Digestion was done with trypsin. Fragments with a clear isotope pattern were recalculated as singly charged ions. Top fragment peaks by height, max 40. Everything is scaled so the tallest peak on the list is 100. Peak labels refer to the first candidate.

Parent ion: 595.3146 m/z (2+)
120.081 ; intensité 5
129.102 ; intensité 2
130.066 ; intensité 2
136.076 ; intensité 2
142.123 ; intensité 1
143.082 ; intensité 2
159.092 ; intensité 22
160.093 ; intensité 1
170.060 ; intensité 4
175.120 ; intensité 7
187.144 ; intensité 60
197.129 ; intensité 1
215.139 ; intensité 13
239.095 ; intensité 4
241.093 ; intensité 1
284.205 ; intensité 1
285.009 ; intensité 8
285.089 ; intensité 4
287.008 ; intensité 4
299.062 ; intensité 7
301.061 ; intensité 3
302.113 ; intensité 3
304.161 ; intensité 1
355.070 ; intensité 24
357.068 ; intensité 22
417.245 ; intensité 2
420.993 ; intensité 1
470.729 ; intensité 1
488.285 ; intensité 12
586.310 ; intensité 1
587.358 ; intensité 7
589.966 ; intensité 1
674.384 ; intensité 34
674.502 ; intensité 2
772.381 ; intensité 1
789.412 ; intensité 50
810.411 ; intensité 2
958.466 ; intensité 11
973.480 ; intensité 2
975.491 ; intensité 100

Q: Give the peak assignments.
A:
| m/z | ion |
|---|---|
| 175.120 | y_1 |
| 304.161 | y_2 |
| 417.245 | y_3 |
| 488.285 | y_4 |
| 674.384 | y_6 |
| 789.412 | y_7 |
| 975.491 | y_8 |
| 215.139 | b_2 |
| 772.381 | y_7-NH3 |
| 958.466 | y_8-NH3 |
| 197.129 | b_2-H2O |
| 187.144 | a_2 |
| 586.310 | parent-H2O^2 |
| 302.113 | int WD |
| 159.092 | Imm-W |
| 160.093 | Imm-W M+1 |

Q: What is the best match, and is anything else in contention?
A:
1. TLWDSVALER	99%

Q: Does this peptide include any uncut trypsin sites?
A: Missed sites: 0.